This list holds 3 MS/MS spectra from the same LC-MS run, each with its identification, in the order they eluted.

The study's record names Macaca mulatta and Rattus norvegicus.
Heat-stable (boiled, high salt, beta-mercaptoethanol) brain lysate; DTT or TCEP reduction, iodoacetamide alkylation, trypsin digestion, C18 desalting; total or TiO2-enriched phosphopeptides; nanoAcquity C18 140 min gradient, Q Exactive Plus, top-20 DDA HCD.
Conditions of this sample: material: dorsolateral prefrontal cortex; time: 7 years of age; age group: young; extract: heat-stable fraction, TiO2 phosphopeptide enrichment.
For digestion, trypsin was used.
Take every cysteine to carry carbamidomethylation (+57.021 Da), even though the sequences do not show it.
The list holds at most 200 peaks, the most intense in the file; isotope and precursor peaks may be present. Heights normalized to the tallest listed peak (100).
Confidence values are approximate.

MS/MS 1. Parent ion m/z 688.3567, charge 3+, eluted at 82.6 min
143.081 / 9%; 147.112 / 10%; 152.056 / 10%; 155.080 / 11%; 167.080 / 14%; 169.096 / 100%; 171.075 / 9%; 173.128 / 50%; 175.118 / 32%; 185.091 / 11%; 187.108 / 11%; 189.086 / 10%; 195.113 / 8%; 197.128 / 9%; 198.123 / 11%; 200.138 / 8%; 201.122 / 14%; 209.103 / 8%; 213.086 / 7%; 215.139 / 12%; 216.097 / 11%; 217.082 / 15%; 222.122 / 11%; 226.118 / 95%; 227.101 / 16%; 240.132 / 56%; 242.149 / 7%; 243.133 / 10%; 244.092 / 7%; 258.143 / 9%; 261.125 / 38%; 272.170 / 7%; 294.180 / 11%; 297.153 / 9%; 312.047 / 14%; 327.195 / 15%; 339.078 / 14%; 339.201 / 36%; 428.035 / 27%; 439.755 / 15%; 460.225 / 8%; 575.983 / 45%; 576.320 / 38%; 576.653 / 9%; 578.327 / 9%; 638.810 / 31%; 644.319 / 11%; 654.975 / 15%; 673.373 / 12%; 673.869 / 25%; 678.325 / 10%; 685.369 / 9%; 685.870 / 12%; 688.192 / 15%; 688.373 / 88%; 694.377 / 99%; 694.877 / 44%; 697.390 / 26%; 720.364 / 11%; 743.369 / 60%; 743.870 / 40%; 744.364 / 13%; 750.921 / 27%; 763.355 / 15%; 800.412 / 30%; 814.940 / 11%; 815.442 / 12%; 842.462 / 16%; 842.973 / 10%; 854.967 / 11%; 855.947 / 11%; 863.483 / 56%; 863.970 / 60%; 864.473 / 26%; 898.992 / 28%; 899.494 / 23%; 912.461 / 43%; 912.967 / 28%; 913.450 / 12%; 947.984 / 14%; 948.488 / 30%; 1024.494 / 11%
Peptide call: APAPQLPSIPDRS(ph)PRPQR
Est. probability: 90%
Alternatives: none close
Formula: C86H144N29O28P; Share of listed intensity explained: 43%; Stretches of unproven order: A1-P2, P4-L6, P7-S13, P14-Q17
Annotation: b(2) at 169.10 | y(12)-H3PO4 2+ at 694.38 | y(12) 2+ at 743.37 | b(3) at 240.13 | y(15)-H3PO4 2+ at 863.48 | y(12)-H3PO4 2+ iso1 at 694.88 | y(15) 2+ at 912.46 | y(12) 2+ iso1 at 743.87 | int PQL at 339.20 | y(1) at 175.12 | y(16) 2+ iso1 at 948.49 | y(16)-H3PO4 2+ at 898.99 | y(15) 2+ iso1 at 912.97 | y(13)-H3PO4 2+ at 750.92 | y(16)-H3PO4 2+ iso1 at 899.49 | y(7)-H3PO4 2+ at 439.76 | y(5) 2+ at 327.20 | y(16) 2+ at 947.98 | y(12) 2+ iso2 at 744.36 | y(14)-H3PO4 2+ iso1 at 815.44 | y(14)-H3PO4 2+ at 814.94 | b(3)-H2O at 222.12 | int APQ at 297.15 | b(6) at 578.33

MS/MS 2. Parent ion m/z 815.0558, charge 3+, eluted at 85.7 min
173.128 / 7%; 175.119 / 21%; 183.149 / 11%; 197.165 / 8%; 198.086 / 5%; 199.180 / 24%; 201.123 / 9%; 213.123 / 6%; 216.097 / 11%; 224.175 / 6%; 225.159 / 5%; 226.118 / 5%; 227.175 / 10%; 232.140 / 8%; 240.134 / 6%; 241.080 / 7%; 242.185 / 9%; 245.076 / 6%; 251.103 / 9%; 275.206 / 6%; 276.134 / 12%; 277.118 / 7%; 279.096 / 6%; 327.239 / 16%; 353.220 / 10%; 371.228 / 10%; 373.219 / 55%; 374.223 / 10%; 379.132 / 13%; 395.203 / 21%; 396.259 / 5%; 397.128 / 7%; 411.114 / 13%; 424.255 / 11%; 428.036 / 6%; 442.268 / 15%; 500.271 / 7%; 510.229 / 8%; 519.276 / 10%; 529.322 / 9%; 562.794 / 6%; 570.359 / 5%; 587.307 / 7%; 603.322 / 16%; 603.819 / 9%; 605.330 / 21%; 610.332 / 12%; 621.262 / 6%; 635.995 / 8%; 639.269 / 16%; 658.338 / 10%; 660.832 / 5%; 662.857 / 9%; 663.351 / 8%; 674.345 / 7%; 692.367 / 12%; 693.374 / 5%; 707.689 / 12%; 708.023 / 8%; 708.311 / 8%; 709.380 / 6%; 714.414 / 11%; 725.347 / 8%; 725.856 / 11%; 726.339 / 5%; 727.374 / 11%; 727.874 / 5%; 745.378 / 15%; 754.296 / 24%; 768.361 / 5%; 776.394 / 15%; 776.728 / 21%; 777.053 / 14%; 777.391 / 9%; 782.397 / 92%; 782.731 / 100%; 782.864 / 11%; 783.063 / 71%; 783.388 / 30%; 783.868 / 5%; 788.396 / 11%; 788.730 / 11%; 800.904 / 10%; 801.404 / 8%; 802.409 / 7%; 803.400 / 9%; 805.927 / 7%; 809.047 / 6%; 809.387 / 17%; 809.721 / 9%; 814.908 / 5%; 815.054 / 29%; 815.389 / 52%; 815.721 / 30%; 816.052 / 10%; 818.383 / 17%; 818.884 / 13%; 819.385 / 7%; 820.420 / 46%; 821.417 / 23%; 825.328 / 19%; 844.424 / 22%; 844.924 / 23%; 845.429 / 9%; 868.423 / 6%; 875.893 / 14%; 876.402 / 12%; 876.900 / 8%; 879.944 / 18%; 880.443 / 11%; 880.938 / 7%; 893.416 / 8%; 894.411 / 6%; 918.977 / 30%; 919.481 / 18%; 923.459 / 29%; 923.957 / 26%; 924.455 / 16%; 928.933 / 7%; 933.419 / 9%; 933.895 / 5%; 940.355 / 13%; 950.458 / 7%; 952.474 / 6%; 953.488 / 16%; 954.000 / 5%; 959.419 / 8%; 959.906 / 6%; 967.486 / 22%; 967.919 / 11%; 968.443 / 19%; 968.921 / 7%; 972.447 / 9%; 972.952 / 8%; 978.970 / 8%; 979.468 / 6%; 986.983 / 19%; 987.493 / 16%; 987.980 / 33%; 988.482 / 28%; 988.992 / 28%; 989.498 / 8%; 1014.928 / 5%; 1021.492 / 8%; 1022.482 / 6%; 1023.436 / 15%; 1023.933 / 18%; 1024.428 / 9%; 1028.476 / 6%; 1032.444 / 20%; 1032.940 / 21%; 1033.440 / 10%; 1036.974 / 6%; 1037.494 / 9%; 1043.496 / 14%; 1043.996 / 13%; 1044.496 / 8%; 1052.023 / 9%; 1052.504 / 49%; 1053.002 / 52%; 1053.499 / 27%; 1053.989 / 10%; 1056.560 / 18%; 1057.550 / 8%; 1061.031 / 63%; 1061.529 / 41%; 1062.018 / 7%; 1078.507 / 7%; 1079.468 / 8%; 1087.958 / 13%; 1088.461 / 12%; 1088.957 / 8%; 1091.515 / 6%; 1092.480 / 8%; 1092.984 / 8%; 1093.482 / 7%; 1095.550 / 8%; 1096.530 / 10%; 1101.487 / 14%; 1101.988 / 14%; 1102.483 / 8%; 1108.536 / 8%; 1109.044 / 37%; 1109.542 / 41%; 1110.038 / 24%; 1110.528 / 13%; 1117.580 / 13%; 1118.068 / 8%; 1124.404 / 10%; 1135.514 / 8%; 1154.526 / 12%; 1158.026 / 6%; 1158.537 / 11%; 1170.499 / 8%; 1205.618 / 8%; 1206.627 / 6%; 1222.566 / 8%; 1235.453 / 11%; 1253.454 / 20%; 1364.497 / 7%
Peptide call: KLEESASFESLSPSSRPAS(ph)PTR
Est. probability: 99%
Alternatives: none close
Formula: C100H164N29O40P; Share of listed intensity explained: 47%; Stretches of unproven order: F8-E9, P13-R16, P17-A18, P20-T21
Annotation: precursor-H3PO4 3+ iso1 at 782.73 | precursor-H3PO4 3+ at 782.40 | precursor-H3PO4 3+ iso2 at 783.06 | y(3) at 373.22 | y(20)-H3PO4 2+ iso1 at 1053.00 | precursor 3+ iso1 at 815.39 | y(20)-H3PO4 2+ at 1052.50 | y(21)-H3PO4 2+ iso1 at 1109.54 | y(21)-H3PO4 2+ at 1109.04 | y(19)-H3PO4 2+ at 987.98 | precursor 3+ iso2 at 815.72 | y(18)-H3PO4 2+ at 923.46 | precursor 3+ at 815.05 | y(19)-H3PO4 2+ iso2 at 988.99 | y(19)-H3PO4 2+ iso1 at 988.48 | y(20)-H3PO4 2+ iso2 at 1053.50 | y(18)-H3PO4 2+ iso1 at 923.96 | y(21)-H3PO4 2+ iso2 at 1110.04 | y(16)-H3PO4 2+ iso1 at 844.92 | y(16)-H3PO4 2+ at 844.42 | y(1) at 175.12 | b(19)-H3PO4 2+ at 986.98 | y(17)-H3PO4 2+ at 879.94 | precursor-NH3 3+ at 809.39 | b(19)-H3PO4 2+ iso1 at 987.49 | y(18)-H3PO4 2+ iso2 at 924.46 | b(7) at 745.38 | y(20) 2+ iso1 at 1101.99 | y(20) 2+ at 1101.49 | y(6)-H3PO4 at 610.33 | y(17)-H3PO4 2+ iso1 at 880.44 | b(7)-H2O at 727.37 | y(21) 2+ iso1 at 1158.54 | y(3) iso1 at 374.22 | b(6) at 658.34 | y(10)-H3PO4 2+ at 519.28 | y(15)-H3PO4 2+ at 800.90 | b(3) at 371.23 | b(3)-H2O at 353.22 | precursor 3+ iso3 at 816.05 | y(13)-H3PO4 2+ at 662.86 | y(16)-H3PO4 2+ iso2 at 845.43 | y(18) 2+ at 972.45 | b(2) at 242.19 | y(8)-H2O at 933.42 | precursor-NH3 3+ iso1 at 809.72 | y(19)-H3PO4 2+ iso3 at 989.50 | y(20)-H2O 2+ iso1 at 1092.98 | b(9) at 1021.49 | y(18) 2+ iso1 at 972.95 | y(16) 2+ at 893.42 | y(11) at 1222.57 | y(20) 2+ iso2 at 1102.48 | y(15)-H3PO4 2+ iso1 at 801.40 | y(10) at 1135.51 | b(10) at 1108.54 | y(20)-H2O 2+ at 1092.48 | y(6) at 708.31 | b(4) at 500.27 | b(5) at 587.31 | y(17)-H3PO4 2+ iso2 at 880.94 | y(20)-H2O 2+ iso2 at 1093.48 | y(17) 2+ at 928.93 | b(16) 2+ at 868.42 | b(2)-H2O at 224.18 | precursor-H2O 3+ at 809.05 | y(19) 2+ at 1036.97 | y(11)-H3PO4 2+ at 562.79 | y(21) 2+ at 1158.03 | b(18) 2+ at 952.47 | b(2)-NH3 at 225.16

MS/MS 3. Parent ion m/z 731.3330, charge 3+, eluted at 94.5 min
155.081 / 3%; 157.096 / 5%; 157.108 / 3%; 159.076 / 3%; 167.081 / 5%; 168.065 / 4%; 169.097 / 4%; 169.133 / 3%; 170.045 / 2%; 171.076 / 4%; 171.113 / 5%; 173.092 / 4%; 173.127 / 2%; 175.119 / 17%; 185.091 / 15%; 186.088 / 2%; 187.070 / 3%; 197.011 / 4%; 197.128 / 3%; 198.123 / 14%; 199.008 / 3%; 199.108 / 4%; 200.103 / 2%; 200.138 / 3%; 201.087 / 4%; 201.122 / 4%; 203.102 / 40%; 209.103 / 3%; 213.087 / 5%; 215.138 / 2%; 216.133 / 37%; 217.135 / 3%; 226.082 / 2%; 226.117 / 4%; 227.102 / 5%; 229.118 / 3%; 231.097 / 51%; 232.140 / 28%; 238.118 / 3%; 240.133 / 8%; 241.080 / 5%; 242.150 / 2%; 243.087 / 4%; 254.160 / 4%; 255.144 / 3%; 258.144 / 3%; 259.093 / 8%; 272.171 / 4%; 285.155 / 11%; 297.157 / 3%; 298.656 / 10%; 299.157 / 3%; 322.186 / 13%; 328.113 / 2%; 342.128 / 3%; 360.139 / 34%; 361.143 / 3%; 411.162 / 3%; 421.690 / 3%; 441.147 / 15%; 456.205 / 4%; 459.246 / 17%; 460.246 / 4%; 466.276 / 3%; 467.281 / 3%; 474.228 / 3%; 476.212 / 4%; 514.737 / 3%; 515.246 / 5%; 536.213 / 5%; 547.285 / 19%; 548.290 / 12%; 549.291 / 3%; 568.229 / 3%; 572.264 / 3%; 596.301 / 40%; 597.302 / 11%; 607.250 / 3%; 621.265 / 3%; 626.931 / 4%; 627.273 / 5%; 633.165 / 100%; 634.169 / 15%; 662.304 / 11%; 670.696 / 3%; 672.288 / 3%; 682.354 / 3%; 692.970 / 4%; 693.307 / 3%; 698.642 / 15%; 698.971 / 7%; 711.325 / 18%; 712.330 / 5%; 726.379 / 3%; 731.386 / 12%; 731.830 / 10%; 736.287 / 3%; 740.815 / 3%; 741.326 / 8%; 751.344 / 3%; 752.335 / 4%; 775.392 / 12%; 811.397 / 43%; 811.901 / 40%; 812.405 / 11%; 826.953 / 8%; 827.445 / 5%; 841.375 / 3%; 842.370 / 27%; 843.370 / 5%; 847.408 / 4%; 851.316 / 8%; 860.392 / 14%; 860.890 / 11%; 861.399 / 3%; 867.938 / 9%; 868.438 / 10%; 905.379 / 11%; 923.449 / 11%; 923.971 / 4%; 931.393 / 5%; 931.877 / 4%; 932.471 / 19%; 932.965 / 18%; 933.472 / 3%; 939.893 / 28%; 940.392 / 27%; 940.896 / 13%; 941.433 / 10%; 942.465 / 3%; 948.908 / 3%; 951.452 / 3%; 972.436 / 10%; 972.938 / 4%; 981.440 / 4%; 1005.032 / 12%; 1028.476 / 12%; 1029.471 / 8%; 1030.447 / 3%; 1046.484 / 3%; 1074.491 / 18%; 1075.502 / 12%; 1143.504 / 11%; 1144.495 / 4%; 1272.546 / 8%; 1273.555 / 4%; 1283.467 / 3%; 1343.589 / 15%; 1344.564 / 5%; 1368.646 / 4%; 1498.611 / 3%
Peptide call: TEELPRPQS(ph)PSDLDSLDGR
Est. probability: 98%
Alternatives: none close
Formula: C87H143N26O38P; Share of listed intensity explained: 36%; Stretches of unproven order: T1-E2, P5-R6, P7-Q8, P10-D12, S15-D17
Annotation: b(2) at 231.10 | y(15)-H3PO4 2+ at 811.40 | a(2) at 203.10 | y(15)-H3PO4 2+ iso1 at 811.90 | b(3) at 360.14 | y(2) at 232.14 | y(5) at 547.29 | y(17)-H3PO4 2+ at 932.47 | y(17)-H3PO4 2+ iso1 at 932.97 | y(10) at 1074.49 | y(1) at 175.12 | y(15) 2+ at 860.39 | y(5) iso1 at 548.29 | y(7) at 775.39 | y(10) iso1 at 1075.50 | y(6) at 662.30 | y(15) 2+ iso1 at 860.89 | y(11)-H3PO4 at 1143.50 | y(15)-H3PO4 2+ iso2 at 812.41 | b(17)-NH3 2+ at 972.44 | y(16)-H3PO4 2+ iso1 at 868.44 | y(16)-H3PO4 2+ at 867.94 | b(2)-H2O at 213.09 | y(13)-H3PO4 at 1368.65 | b(17)-NH3 2+ iso1 at 972.94 | y(17) 2+ at 981.44 | y(17)-H3PO4 2+ iso2 at 933.47 | b(6) at 726.38 | y(5) iso2 at 549.29 | y(11) 2+ at 621.27 | b(3) iso1 at 361.14 | y(11)-H3PO4 2+ at 572.26 | b(3)-H2O at 342.13 | y(1)-H2O at 157.11